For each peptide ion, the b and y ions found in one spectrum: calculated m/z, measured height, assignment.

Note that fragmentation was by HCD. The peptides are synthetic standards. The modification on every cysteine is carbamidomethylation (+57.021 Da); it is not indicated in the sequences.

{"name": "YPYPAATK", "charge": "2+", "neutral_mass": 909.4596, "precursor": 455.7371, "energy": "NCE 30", "mz_array": [147.1128, 244.1474, 248.1605, 261.1234, 319.1976, 325.6790, 374.2054, 390.2347, 424.1867, 487.2875, 650.3508, 663.3137, 747.4036], "intensity_array": [5, 4, 5, 32, 6, 3, 52, 5, 3, 100, 39, 1, 33], "annotation": ["y1", "y5²⁺", "y2", "b2", "y3", "y6²⁺", "y7²⁺", "y4", "b3", "y5", "y6", "b6", "y7"]}

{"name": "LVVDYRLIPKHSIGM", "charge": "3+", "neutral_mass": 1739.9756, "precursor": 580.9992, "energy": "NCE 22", "mz_array": [150.0583, 207.0798, 213.1598, 385.2049, 430.2554, 486.7975, 657.8712, 715.3846, 764.9189, 767.9589, 769.4025, 796.4696, 814.4531, 859.5036, 972.5877, 995.5707], "intensity_array": [8, 5, 26, 5, 2, 6, 13, 14, 100, 5, 13, 5, 13, 4, 3, 3], "annotation": ["y1", "y2", "b2", "y7²⁺", "b7²⁺", "b8²⁺", "y11²⁺", "y12²⁺", "y13²⁺", "b13²⁺", "y7", "b14²⁺", "y14²⁺", "b7", "b8", "y9"]}

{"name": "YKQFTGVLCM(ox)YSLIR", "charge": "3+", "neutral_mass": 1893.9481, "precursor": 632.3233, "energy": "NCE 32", "mz_array": [175.1190, 288.2030, 292.1656, 399.7126, 401.2871, 420.2242, 479.7279, 488.3191, 536.2699, 549.2761, 567.2925, 614.3149, 651.3824, 725.3617, 798.4178, 824.4301, 937.5142, 958.4485, 1071.5326], "intensity_array": [59, 17, 17, 5, 19, 15, 29, 67, 12, 5, 8, 14, 100, 19, 77, 36, 20, 55, 16], "annotation": ["y1", "y2", "b2", "y6²⁺", "y3", "b3", "y7²⁺", "y4", "y8²⁺", "b9²⁺", "b4", "y10²⁺", "y5", "b6", "y6", "b7", "b8", "y7", "y8"]}

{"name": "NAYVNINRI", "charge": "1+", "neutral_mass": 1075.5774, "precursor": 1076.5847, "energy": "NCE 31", "mz_array": [186.0873, 349.1506, 448.2191, 562.2620, 675.3461, 945.4901], "intensity_array": [42, 100, 72, 65, 64, 44], "annotation": ["b2", "b3", "b4", "b5", "b6", "b8"]}

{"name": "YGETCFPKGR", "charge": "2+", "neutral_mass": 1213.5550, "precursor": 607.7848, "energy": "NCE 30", "mz_array": [175.1190, 221.0921, 232.1404, 350.1347, 433.2211, 457.2881, 497.7424, 526.2531, 604.3566, 764.3872, 865.4349, 1051.4989], "intensity_array": [33, 51, 14, 29, 31, 100, 30, 49, 50, 59, 71, 52], "annotation": ["y1", "b2", "y2", "b3", "y7²⁺", "y4", "y8²⁺", "y9²⁺", "y5", "y6", "y7", "y9"]}

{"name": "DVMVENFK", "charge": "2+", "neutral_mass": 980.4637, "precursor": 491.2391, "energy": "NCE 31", "mz_array": [147.1128, 215.1026, 294.1812, 318.6712, 346.1431, 384.1915, 408.2242, 445.2115, 537.2667, 636.3351, 767.3756], "intensity_array": [5, 43, 14, 1, 7, 3, 21, 1, 43, 58, 100], "annotation": ["y1", "b2", "y2", "y5²⁺", "b3", "y6²⁺", "y3", "b4", "y4", "y5", "y6"]}

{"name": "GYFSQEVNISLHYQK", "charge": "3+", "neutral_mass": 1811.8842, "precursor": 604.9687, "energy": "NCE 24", "mz_array": [147.1128, 221.0921, 275.1714, 288.1505, 344.6925, 368.1605, 388.2085, 438.2347, 444.7505, 455.1925, 501.7720, 551.3062, 575.2936, 583.2511, 615.8275, 679.8568, 688.3777, 712.2937, 723.3728, 775.4097, 796.9070, 811.3621, 888.4938, 925.4050, 1002.5367, 1038.4891, 1101.6051, 1230.6477, 1358.7063], "intensity_array": [3, 35, 2, 1, 1, 11, 2, 6, 1, 4, 5, 8, 7, 1, 18, 23, 4, 1, 93, 15, 100, 1, 4, 1, 10, 1, 4, 3, 1], "annotation": ["y1", "b2", "y2", "y4²⁺", "y5²⁺", "b3", "y6²⁺", "y3", "y7²⁺", "b4", "y8²⁺", "y9²⁺", "y4", "b5", "y10²⁺", "y11²⁺", "y5", "b6", "y12²⁺", "y6", "y13²⁺", "b7", "y7", "b8", "y8", "b9", "y9", "y10", "y11"]}

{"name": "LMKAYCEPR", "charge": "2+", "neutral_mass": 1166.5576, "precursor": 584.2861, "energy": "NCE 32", "mz_array": [175.1190, 245.1318, 272.1717, 362.6578, 373.2268, 401.2143, 444.2639, 462.2238, 527.7441, 561.2449, 607.3272, 724.3083, 795.3454, 896.4005, 923.4404, 1054.4808], "intensity_array": [4, 6, 49, 1, 3, 3, 13, 58, 19, 18, 2, 54, 100, 3, 57, 6], "annotation": ["y1", "b2", "y2", "y5²⁺", "b3", "y3", "b4", "y7²⁺", "y8²⁺", "y4", "b5", "y5", "y6", "b7", "y7", "y8"]}

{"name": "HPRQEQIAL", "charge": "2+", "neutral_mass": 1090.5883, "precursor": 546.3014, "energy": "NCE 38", "mz_array": [132.1019, 203.1390, 235.1190, 260.1429, 316.2231, 324.6642, 388.6935, 391.2201, 445.2356, 480.7541, 519.2786, 648.3212, 776.3798, 857.4839, 889.4639, 954.5367, 960.5010], "intensity_array": [13, 13, 8, 1, 1, 14, 100, 1, 13, 5, 1, 18, 46, 3, 6, 26, 2], "annotation": ["y1", "y2", "b2", "b4²⁺", "y3", "b5²⁺", "b6²⁺", "b3", "b7²⁺", "b8²⁺", "b4", "b5", "b6", "y7", "b7", "y8", "b8"]}

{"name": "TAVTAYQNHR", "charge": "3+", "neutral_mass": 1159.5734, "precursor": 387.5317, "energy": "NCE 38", "mz_array": [173.0921, 175.1190, 312.1779, 359.1750, 426.2208, 445.2174, 554.2794, 717.3427, 788.3798, 889.4275], "intensity_array": [50, 100, 18, 17, 33, 12, 51, 56, 34, 22], "annotation": ["b2", "y1", "y2", "y5²⁺", "y3", "y7²⁺", "y4", "y5", "y6", "y7"]}

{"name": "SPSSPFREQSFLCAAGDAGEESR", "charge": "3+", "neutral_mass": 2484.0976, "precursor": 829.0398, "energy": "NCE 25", "mz_array": [175.1190, 185.0921, 262.1510, 272.1241, 359.1561, 391.1936, 446.1938, 481.7123, 520.2361, 552.2595, 561.7277, 577.2576, 618.2697, 625.7936, 648.2947, 682.3357, 762.3510, 763.3217, 797.8696, 820.3431, 833.3881, 891.3802, 919.4124, 962.4174, 1016.4796, 1063.9817, 1103.5116, 1107.4977, 1122.4480, 1151.0137, 1235.5321, 1250.5801, 1363.6641, 1382.6005], "intensity_array": [3, 11, 9, 6, 5, 4, 5, 5, 3, 6, 15, 24, 5, 13, 31, 19, 12, 20, 15, 100, 12, 66, 5, 44, 3, 18, 6, 7, 39, 3, 8, 12, 13, 3], "annotation": ["y1", "b2", "y2", "b3", "b4", "y3", "y9²⁺", "y10²⁺", "y4", "b10²⁺", "y11²⁺", "y5", "y12²⁺", "b11²⁺", "y6", "b12²⁺", "b13²⁺", "y7", "b14²⁺", "y8", "b15²⁺", "y9", "b17²⁺", "y10", "b9", "y19²⁺", "b10", "y20²⁺", "y11", "y21²⁺", "y12", "b11", "b12", "y13"]}